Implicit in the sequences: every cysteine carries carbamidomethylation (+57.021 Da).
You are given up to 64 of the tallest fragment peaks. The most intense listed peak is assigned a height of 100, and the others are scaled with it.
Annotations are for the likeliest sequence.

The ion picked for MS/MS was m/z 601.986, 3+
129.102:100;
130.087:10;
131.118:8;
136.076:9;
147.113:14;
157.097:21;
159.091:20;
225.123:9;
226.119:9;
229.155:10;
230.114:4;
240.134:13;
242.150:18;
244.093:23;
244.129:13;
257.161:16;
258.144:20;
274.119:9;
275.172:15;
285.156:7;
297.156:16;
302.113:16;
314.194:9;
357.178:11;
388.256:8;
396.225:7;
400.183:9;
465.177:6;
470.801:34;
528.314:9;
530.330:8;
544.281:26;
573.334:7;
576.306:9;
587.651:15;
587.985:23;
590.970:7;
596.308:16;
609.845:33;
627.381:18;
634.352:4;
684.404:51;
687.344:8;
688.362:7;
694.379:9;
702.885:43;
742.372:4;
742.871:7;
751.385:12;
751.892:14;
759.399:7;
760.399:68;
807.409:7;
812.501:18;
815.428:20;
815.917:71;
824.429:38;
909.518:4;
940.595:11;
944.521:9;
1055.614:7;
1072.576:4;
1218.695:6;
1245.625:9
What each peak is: 129.102 a1, 815.917 y14-NH3^2+, 760.399 y13^2+, 684.404 y7, 702.885 y12^2+, 824.429 y14^2+, 470.801 y9^2+, 609.845 y11^2+, 244.093 internal-QD, 157.097 b1, 159.091 immonium W, 258.144 y2-NH3, 815.428 y14-H2O^2+, 812.501 y8, 627.381 y6, 242.150 internal-IQ, 302.113 internal-DW, 257.161 a2, 297.156 internal-GPAA, 596.308 prec-NH3^3+, 275.172 y2, 751.892 y13-NH3^2+, 147.113 y1, 240.134 internal-PAA, 244.129 internal-DK, 940.595 y9, 130.087 y1-NH3, 136.076 immonium Y, 528.314 y10^2+, 274.119 internal-DW-CO, 694.379 y12-NH3^2+, 226.119 internal-GPA, 314.194 y6^2+, 400.183 b3, 388.256 y3, 530.330 y5, 285.156 b2, 1055.614 y10, 1218.695 y11, 465.177 internal-DWY
Proposed peptides: {"[Carbamyl]-IQDWYDKKGPAAIQK": 0.99}
Mods: carbamylation on the N-terminus
Elemental formula: C82H126N22O24
Monoisotopic mass: 1802.9315 Da

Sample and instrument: The sample was prepared from Homo sapiens. For digestion, trypsin was used. Acquired with HCD fragmentation.